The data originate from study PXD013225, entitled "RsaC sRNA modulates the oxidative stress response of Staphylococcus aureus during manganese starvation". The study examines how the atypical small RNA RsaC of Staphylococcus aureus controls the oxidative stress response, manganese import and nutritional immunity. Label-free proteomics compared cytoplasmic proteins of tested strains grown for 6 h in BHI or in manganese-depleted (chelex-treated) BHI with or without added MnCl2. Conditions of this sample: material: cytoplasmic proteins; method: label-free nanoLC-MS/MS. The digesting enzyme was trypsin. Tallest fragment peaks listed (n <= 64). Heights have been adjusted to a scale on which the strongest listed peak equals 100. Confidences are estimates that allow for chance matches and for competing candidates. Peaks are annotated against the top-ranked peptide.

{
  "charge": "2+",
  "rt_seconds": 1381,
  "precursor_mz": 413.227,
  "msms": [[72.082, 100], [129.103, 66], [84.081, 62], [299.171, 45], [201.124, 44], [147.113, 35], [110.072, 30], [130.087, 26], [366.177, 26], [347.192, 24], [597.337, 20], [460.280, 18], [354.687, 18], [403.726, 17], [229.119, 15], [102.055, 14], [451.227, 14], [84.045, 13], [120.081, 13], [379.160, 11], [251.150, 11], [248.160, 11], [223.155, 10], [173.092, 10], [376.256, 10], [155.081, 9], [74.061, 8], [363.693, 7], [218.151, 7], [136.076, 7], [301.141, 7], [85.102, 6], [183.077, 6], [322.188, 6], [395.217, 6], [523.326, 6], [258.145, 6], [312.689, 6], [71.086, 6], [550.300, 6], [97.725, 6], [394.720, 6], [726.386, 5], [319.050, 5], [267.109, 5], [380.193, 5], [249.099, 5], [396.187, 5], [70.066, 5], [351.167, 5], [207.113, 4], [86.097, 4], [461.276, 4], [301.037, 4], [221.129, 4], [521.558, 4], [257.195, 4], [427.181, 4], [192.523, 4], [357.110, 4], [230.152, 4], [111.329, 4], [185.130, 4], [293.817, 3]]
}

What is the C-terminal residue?
Lysine, K.

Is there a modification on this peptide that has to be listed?
No modification to report.

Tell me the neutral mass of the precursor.
First m/z − 1.00728, then × 2: 824.439 Da.

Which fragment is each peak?
147.113  y1+
347.192  y3+
460.280  y4+
597.337  y5+
299.171  y5++
726.386  y6+
363.693  y6++
229.119  b2+
366.177  b3+
550.300  b5+
129.103  y1-H2O+
130.087  y1-NH3+
258.145  y2-H2O+
354.687  y6-H2O++
201.124  a2+
185.130  IA internal
223.155  HI-CO internal
249.099  EH-H2O internal
251.150  HI internal
267.109  EH internal
322.188  HIA internal
380.193  EHI internal
451.227  EHIA internal
72.082  immonium V
84.045  immonium E-H2O
84.081  immonium K-NH3
86.097  immonium L/I
102.055  immonium E
110.072  immonium H

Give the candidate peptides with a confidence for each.
VEHIAEK (0.99)